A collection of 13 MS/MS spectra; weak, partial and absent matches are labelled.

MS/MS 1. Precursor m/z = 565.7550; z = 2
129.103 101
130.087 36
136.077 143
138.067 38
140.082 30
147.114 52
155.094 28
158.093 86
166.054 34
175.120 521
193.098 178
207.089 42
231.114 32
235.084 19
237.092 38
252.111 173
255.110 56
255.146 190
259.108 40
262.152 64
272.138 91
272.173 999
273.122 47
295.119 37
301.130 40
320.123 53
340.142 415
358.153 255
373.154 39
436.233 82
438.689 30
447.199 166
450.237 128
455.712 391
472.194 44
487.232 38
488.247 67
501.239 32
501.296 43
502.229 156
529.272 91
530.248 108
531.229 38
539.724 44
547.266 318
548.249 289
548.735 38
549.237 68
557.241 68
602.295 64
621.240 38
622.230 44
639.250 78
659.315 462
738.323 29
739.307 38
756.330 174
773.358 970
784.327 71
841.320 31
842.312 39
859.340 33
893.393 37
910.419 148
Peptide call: GYHNGNSEPR, firm
Elemental formula: C46H67N17O17 | Precursor mass error: +4.7 ppm | Backbone bonds with an ion: 7 of 9 | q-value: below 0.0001
Fragment ions:
| m/z | ion |
|---|---|
| 272.17 | y2 |
| 773.36 | y7 |
| 175.12 | y1 |
| 659.32 | y6 |
| 340.14 | b3-H2O |
| 455.71 | y8^2+ |
| 358.15 | b3 |
| 255.15 | y2-NH3 |
| 193.10 | a2 |
| 756.33 | y7-NH3 |
| 252.11 | internal HN |
| 447.20 | y8-NH3^2+ |
| 910.42 | y8 |
| 136.08 | immonium Y |
| 158.09 | y1-NH3 |
| 557.24 | precursor-NH3^2+ |
| 488.25 | y4 |
| 602.30 | y5 |
| 472.19 | b4 |
| 301.13 | internal YH |
| 842.31 | b8-NH3 |
| 893.39 | y8-NH3 |
| 859.34 | b8 |
| 841.32 | b8-H2O |

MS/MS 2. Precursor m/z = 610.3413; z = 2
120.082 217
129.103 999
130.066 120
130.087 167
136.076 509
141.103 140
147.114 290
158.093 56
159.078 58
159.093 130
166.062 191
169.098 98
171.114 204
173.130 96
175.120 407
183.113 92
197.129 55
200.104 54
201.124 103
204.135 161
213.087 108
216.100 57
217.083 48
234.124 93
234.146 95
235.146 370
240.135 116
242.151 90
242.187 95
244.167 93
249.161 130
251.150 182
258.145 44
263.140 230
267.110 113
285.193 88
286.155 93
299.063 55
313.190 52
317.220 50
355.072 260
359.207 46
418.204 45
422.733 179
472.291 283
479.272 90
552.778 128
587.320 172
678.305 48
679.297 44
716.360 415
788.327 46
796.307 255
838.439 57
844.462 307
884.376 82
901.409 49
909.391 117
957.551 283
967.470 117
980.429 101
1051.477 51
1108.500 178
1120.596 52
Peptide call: VYLKEDLPSR, firm
Elemental formula: C55H90N14O17 | Precursor mass error: +5.9 ppm | Backbone bonds with an ion: 8 of 9 | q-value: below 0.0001
Fragment ions:
| m/z | ion |
|---|---|
| 136.08 | immonium Y |
| 716.36 | y6 |
| 175.12 | y1 |
| 235.15 | a2 |
| 844.46 | y7 |
| 472.29 | y4 |
| 957.55 | y8 |
| 263.14 | b2 |
| 422.73 | y7^2+ |
| 587.32 | y5 |
| 479.27 | y8^2+ |
| 158.09 | y1-NH3 |
| 1120.60 | y9 |
| 359.21 | y3 |

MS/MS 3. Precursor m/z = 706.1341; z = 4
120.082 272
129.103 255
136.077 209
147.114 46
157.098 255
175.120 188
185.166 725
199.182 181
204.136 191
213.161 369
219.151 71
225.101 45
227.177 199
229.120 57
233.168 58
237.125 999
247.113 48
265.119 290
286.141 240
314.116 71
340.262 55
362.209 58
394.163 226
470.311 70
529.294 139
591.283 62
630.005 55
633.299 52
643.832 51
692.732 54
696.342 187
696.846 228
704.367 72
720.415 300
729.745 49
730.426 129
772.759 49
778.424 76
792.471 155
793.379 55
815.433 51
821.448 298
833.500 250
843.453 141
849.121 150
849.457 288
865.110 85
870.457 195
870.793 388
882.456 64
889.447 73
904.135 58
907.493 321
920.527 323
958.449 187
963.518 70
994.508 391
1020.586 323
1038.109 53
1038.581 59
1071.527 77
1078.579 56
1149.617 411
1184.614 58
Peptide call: LVM(ox)EEEPLRPLVLGGDHSISYPVVR, fair or LVM(ox)EEEPLRPLVIGGDHSISYPVVR, speculative
Fragment ions (top candidate):
| m/z | ion |
|---|---|
| 185.17 | a2 |
| 870.79 | y23^3+ 13C |
| 213.16 | b2 |
| 920.53 | y8 |
| 720.42 | y6 |
| 821.45 | y22^3+ |
| 833.50 | y7 |
| 136.08 | immonium Y |
| 870.46 | y23^3+ |
| 175.12 | y1 |
| 529.29 | y9^2+ |
| 778.42 | y21^3+ |
| 470.31 | y4 |
| 1038.11 | y19^2+ |
| 643.83 | y12^2+ |

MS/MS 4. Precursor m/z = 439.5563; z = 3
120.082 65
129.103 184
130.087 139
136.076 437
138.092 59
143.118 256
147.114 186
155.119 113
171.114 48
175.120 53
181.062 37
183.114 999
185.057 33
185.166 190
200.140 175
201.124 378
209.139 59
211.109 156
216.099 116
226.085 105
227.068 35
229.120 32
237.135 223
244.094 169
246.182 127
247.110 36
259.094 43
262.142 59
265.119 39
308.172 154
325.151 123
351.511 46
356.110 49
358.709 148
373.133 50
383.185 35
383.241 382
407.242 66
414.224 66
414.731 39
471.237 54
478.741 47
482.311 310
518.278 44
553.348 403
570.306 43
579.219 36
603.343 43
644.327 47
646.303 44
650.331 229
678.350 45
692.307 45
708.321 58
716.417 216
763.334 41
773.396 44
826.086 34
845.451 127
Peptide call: EVNEEYAVHVK, firm
Elemental formula: C58H89N15O20 | Precursor mass error: +4.7 ppm | Backbone bonds with an ion: 8 of 10 | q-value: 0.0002
Fragment ions:
| m/z | ion |
|---|---|
| 136.08 | immonium Y |
| 553.35 | y5 |
| 383.24 | y3 |
| 201.12 | a2 |
| 482.31 | y4 |
| 143.12 | internal AV-CO |
| 237.14 | internal VH |
| 716.42 | y6 |
| 147.11 | y1 |
| 129.10 | y1-H2O |
| 244.09 | internal NE |
| 211.11 | b2-H2O |
| 308.17 | internal AVH |
| 358.71 | y6^2+ |
| 130.09 | y1-NH3 |
| 246.18 | y2 |
| 845.45 | y7 |
| 325.15 | b3-H2O |
| 216.10 | internal NE-CO |
| 226.09 | internal NE-H2O |
| 407.24 | internal AVHV |
| 414.22 | y7-H2O^2+ |
| 209.14 | internal VH-CO |
| 471.24 | internal YAVH |
| 171.11 | internal AV |
| 478.74 | y8-H2O^2+ |
| 259.09 | internal EE |
| 229.12 | b2 |

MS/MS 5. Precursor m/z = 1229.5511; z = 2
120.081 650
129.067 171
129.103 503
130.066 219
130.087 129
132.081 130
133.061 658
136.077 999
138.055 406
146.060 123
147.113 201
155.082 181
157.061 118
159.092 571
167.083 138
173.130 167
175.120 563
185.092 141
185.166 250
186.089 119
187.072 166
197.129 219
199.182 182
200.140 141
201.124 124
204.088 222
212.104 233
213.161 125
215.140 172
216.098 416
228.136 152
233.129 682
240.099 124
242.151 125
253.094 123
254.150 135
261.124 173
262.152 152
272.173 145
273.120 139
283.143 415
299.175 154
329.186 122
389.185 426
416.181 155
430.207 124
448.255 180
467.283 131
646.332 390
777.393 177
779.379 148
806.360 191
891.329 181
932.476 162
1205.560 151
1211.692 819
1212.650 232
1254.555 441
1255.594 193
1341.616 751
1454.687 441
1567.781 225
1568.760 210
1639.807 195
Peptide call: NDC(cam)DPAFALLSGYIDNEDSSVR, good
Elemental formula: C103H156N28O40S | Precursor mass error: +5.0 ppm | Backbone bonds with an ion: 7 of 21 | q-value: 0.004
Fragment ions:
| m/z | ion |
|---|---|
| 136.08 | immonium Y |
| 1341.62 | y12 |
| 120.08 | immonium F |
| 175.12 | y1 |
| 1254.56 | y11 |
| 1454.69 | y13 |
| 1567.78 | y14 |
| 806.36 | y7 |
| 891.33 | b8 |
| 448.26 | y4 |

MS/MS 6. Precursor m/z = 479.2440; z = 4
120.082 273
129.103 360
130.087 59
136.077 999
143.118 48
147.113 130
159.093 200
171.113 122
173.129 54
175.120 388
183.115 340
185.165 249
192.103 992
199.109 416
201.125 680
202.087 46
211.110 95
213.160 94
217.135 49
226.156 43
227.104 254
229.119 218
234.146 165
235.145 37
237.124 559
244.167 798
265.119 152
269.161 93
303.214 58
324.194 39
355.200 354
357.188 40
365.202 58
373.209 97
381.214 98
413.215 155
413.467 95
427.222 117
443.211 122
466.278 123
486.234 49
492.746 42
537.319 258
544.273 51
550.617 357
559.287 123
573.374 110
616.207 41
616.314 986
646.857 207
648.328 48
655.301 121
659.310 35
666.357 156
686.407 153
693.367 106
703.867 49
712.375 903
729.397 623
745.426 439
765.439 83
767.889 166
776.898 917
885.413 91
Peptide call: YTPEMLREEVEAYKR, firm
Elemental formula: C84H132N22O27S | Precursor mass error: +6.0 ppm | Backbone bonds with an ion: 10 of 14 | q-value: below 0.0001 | Source protein: Adenylosuccinate synthetase, chloroplastic (PURA, Q96529) | Taxon: Arabidopsis thaliana
Fragment ions:
| m/z | ion |
|---|---|
| 136.08 | immonium Y |
| 776.90 | y12^2+ |
| 712.38 | y11^2+ |
| 237.12 | a2 |
| 175.12 | y1 |
| 550.62 | y13^3+ |
| 537.32 | y4 |
| 646.86 | y10^2+ |
| 767.89 | y12-H2O^2+ |
| 666.36 | y5 |
| 413.22 | y13^4+ |
| 265.12 | b2 |
| 466.28 | y3 |
| 413.47 | y13^4+ 13C |
| 269.16 | y4^2+ |
| 765.44 | y6 |
| 303.21 | y2 |
| 703.87 | y11-NH3^2+ |

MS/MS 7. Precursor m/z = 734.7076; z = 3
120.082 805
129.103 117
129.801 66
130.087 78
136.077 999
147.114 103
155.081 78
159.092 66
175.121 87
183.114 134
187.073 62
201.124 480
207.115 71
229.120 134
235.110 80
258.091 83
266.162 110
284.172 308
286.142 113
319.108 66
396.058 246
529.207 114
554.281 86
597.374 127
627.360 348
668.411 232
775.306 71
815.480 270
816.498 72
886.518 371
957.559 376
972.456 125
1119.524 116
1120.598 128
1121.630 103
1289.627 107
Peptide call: EVGNM(ox)YTASLYAAFASLIHK, firm
Elemental formula: C100H152N24O30S | Precursor mass error: +8.3 ppm | Backbone bonds with an ion: 10 of 19 | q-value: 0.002 | Source protein: Hydroxymethylglutaryl-CoA synthase (HMGS, P54873) | Taxon: Arabidopsis thaliana
Fragment ions:
| m/z | ion |
|---|---|
| 136.08 | immonium Y |
| 120.08 | immonium F |
| 201.12 | a2 |
| 957.56 | y9 |
| 886.52 | y8 |
| 284.17 | y2 |
| 815.48 | y7 |
| 668.41 | y6 |
| 229.12 | b2 |
| 1120.60 | y10 |
| 597.37 | y5 |
| 129.10 | y1-H2O |
| 529.21 | b5-H2O |
| 286.14 | b3 |
| 266.16 | y2-H2O |
| 147.11 | y1 |
| 235.11 | internal YA |
| 130.09 | y1-NH3 |
| 207.12 | internal YA-CO |
| 319.11 | internal GNM(ox) |

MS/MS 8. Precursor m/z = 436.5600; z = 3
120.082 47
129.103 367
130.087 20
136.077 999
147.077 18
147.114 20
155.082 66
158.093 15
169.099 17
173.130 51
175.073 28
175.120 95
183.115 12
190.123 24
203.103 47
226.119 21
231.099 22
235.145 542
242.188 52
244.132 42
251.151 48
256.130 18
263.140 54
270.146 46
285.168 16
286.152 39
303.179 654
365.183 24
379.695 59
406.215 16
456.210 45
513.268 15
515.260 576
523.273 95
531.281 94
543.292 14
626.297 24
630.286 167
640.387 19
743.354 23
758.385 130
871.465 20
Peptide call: YVSSIKDPDQR, firm
Elemental formula: C56H90N16O20 | Precursor mass error: +4.9 ppm | Backbone bonds with an ion: 7 of 10 | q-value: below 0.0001
Fragment ions:
| m/z | ion |
|---|---|
| 136.08 | immonium Y |
| 303.18 | y2 |
| 515.26 | y4 |
| 235.15 | a2 |
| 630.29 | y5 |
| 758.39 | y6 |
| 175.12 | y1 |
| 523.27 | y9^2+ |
| 379.70 | y6^2+ |
| 263.14 | b2 |
| 242.19 | internal IK |
| 456.21 | internal KDPD |
| 244.13 | internal KD |
| 286.15 | y2-NH3 |
| 175.07 | internal SS |
| 871.47 | y7 |
| 147.08 | internal SS-CO |
| 285.17 | y2-H2O |
| 158.09 | y1-NH3 |

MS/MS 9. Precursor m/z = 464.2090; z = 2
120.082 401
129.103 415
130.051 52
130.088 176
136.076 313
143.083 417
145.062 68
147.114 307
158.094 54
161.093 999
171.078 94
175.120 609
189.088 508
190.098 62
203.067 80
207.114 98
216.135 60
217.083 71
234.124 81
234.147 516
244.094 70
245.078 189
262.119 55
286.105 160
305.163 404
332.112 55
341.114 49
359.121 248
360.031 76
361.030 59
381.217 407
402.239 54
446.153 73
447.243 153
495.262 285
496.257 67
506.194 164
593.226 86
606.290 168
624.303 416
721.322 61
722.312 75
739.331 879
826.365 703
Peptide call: TSDENFSK, firm
Elemental formula: C38H58N10O17 | Precursor mass error: +5.7 ppm | Backbone bonds with an ion: 7 of 7 | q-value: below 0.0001
Fragment ions:
| m/z | ion |
|---|---|
| 161.09 | a2 |
| 739.33 | y6 |
| 826.37 | y7 |
| 234.15 | y2 |
| 189.09 | b2 |
| 624.30 | y5 |
| 129.10 | y1-H2O |
| 381.22 | y3 |
| 120.08 | immonium F |
| 147.11 | y1 |
| 495.26 | y4 |
| 359.12 | internal DEN |
| 245.08 | internal DE |
| 130.09 | y1-NH3 |
| 606.29 | y5-H2O |
| 506.19 | internal DENF |
| 286.11 | b3-H2O |
| 171.08 | b2-H2O |
| 234.12 | internal NF-CO |
| 203.07 | internal SD |
| 722.31 | y6-NH3 |
| 446.15 | internal SDEN |
| 217.08 | internal DE-CO |
| 244.09 | internal EN |
| 721.32 | y6-H2O |
| 216.14 | y2-H2O |
| 332.11 | internal SDE |
| 262.12 | internal NF |
| 341.11 | internal DEN-H2O |

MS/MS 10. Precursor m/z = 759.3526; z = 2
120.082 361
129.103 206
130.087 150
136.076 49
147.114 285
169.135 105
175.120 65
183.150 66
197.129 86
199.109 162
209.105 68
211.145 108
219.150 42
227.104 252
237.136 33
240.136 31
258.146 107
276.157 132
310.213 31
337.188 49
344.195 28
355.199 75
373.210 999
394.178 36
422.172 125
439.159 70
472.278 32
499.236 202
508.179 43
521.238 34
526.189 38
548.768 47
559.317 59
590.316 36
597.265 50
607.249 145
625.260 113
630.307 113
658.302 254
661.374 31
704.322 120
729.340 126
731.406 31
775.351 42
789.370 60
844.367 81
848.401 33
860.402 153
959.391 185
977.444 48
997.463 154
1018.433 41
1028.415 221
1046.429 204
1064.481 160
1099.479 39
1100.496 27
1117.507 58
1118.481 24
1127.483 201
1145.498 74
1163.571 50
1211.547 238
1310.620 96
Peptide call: (pyro)-QYFVHADDSVPEK, firm
Elemental formula: C69H96N16O23 | Precursor mass error: +4.8 ppm | Backbone bonds with an ion: 10 of 12 | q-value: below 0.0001 | Source protein: ATP-dependent 6-phosphofructokinase 7 (PFK7, Q9C5J7) | Taxon: Arabidopsis thaliana
Fragment ions:
| m/z | ion |
|---|---|
| 373.21 | y3 |
| 120.08 | immonium F |
| 147.11 | y1 |
| 658.30 | b5 |
| 227.10 | internal PE |
| 1028.42 | b9-H2O |
| 129.10 | y1-H2O |
| 1046.43 | b9 |
| 499.24 | y9^2+ |
| 1127.48 | b10-H2O |
| 959.39 | b8 |
| 199.11 | internal PE-CO |
| 997.46 | y9 |
| 860.40 | y8 |
| 130.09 | y1-NH3 |
| 276.16 | y2 |
| 729.34 | b6 |
| 422.17 | b3 |
| 630.31 | a5 |
| 258.15 | y2-H2O |
| 169.14 | internal VP-CO |
| 197.13 | internal VP |
| 844.37 | b7 |
| 355.20 | y3-H2O |
| 1145.50 | b10 |
| 439.16 | internal HADD |
| 209.11 | internal HA |
| 789.37 | y7 |
| 559.32 | y5 |
| 1117.51 | a10 |
| 136.08 | immonium Y |
| 548.77 | y10^2+ |
| 1018.43 | a9 |
| 394.18 | a3 |
| 521.24 | b4 |
| 237.14 | internal VH |
| 472.28 | y4 |

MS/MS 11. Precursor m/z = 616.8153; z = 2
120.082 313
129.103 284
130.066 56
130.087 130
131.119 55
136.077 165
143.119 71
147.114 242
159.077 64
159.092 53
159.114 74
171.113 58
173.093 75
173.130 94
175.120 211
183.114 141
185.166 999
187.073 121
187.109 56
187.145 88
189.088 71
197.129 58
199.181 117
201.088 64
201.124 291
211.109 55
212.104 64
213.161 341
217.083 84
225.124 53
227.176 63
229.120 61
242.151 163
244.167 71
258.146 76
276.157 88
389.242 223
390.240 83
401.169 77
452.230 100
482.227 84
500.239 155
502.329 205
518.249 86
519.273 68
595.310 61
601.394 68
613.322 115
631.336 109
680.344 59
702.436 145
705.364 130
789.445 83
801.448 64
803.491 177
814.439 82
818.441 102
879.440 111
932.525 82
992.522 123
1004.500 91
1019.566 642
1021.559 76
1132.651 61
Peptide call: EVGELWESGVK, firm
Elemental formula: C55H85N13O19 | Precursor mass error: +6.1 ppm | Backbone bonds with an ion: 6 of 10 | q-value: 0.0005
Fragment ions:
| m/z | ion |
|---|---|
| 201.12 | a2 |
| 129.10 | y1-H2O |
| 147.11 | y1 |
| 705.36 | y6 |
| 130.09 | y1-NH3 |
| 818.44 | y7 |
| 1004.50 | y9 |
| 390.24 | y4 |
| 258.15 | a3 |
| 519.27 | y5 |
| 229.12 | b2 |
| 211.11 | b2-H2O |
| 159.09 | immonium W |

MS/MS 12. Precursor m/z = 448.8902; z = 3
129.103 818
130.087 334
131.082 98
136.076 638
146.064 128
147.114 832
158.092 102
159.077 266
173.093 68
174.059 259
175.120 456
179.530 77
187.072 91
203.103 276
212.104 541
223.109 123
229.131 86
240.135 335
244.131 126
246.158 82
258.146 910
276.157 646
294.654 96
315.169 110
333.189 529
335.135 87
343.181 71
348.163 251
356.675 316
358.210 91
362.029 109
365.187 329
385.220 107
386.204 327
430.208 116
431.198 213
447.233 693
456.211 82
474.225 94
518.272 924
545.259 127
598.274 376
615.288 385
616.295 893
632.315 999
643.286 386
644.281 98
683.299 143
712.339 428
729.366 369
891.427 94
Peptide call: TEKDAAPNANSAR, firm
Elemental formula: C53H89N19O22 | Precursor mass error: +4.3 ppm | Backbone bonds with an ion: 9 of 12 | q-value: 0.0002
Fragment ions:
| m/z | ion |
|---|---|
| 632.32 | y6 |
| 518.27 | y5 |
| 258.15 | internal EK |
| 616.30 | b6 |
| 447.23 | y4 |
| 212.10 | internal PN |
| 333.19 | y3 |
| 175.12 | y1 |
| 712.34 | y7-NH3 |
| 615.29 | y6-NH3 |
| 729.37 | y7 |
| 240.14 | internal AAP |
| 365.19 | y7^2+ |
| 386.20 | internal KDAA |
| 356.68 | y7-NH3^2+ |
| 203.10 | a2 |
| 159.08 | internal SA |
| 545.26 | b5 |
| 244.13 | internal KD |
| 430.21 | y4-NH3 |
| 315.17 | internal KDA |
| 158.09 | y1-NH3 |
| 131.08 | internal SA-CO |
| 474.23 | b4 |
| 187.07 | internal DA |
| 229.13 | y2-NH3 |
| 246.16 | y2 |
| 456.21 | b4-H2O |

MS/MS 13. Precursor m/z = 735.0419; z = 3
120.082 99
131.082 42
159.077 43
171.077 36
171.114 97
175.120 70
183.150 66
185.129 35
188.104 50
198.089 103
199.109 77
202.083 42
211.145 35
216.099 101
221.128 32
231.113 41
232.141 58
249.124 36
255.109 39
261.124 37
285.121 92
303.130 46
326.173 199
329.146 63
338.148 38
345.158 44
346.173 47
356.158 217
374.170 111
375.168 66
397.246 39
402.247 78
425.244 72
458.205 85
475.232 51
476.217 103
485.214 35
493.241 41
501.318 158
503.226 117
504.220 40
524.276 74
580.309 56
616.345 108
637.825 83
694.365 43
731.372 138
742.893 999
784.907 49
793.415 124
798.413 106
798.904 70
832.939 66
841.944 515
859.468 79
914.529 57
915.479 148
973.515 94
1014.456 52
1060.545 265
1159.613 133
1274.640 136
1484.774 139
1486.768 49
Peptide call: ASNTFPTPLDVSNKDDVAVGR, firm
Elemental formula: C94H151N27O34 | Precursor mass error: +5.5 ppm | Backbone bonds with an ion: 17 of 20 | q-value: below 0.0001
Fragment ions:
| m/z | ion |
|---|---|
| 742.89 | y14^2+ |
| 841.94 | y16^2+ |
| 1060.55 | y10 |
| 356.16 | b4-H2O |
| 326.17 | internal PLD |
| 501.32 | y5 |
| 915.48 | y17^2+ |
| 1484.77 | y14 |
| 731.37 | y7 |
| 1274.64 | y12 |
| 1159.61 | y11 |
| 793.42 | y15^2+ |
| 503.23 | b5-H2O |
| 374.17 | b4 |
| 616.35 | y6 |
| 198.09 | internal NT-H2O |
| 216.10 | internal NT |
| 120.08 | immonium F |
| 171.11 | internal VA |
| 973.52 | y9 |
| 285.12 | internal SNT-H2O |
| 637.83 | y12^2+ |
| 859.47 | y8 |
| 402.25 | y4 |
| 199.11 | internal PT |
| 524.28 | internal PTPLD |
| 425.24 | internal PLDV |
| 175.12 | y1 |
| 183.15 | internal PL-CO |
| 832.94 | y16-H2O^2+ |
| 232.14 | y2 |
| 580.31 | y11^2+ |
| 188.10 | internal NT-CO |
| 784.91 | y15-NH3^2+ |
| 346.17 | a4 |
| 303.13 | internal SNT |
| 159.08 | b2 |
| 694.37 | y13^2+ |
| 131.08 | a2 |
| 202.08 | internal SN |
| 231.11 | internal TF-H2O |
| 255.11 | b3-H2O |
| 249.12 | internal TF |
| 211.15 | internal PL |
| 221.13 | internal TF-CO |

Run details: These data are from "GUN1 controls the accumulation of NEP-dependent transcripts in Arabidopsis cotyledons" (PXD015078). Source species: Arabidopsis thaliana. Protease for the digest: trypsin. Instrument of acquisition: Q Exactive.